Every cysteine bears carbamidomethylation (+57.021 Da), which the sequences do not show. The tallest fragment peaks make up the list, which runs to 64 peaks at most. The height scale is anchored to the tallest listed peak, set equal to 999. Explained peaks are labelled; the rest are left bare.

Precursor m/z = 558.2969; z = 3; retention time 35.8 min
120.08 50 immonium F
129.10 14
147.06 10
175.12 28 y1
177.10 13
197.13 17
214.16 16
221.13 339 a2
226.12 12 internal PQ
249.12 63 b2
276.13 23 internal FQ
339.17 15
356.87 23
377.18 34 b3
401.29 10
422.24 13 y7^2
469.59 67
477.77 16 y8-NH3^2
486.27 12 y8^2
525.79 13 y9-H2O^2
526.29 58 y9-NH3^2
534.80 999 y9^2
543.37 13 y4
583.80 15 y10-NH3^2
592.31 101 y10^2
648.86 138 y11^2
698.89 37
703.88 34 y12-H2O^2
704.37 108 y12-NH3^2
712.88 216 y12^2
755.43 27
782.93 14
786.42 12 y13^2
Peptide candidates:
#1 TFQIDPQNGEVRLR (almost certain, 99%)
Calculated mass: 1671.8693 Da
Mass error: -0.2 ppm
Explained intensity: 90%

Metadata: Sample details: run type: standard. Peptides were fragmented with HCD. These are synthetic peptides, not a digest.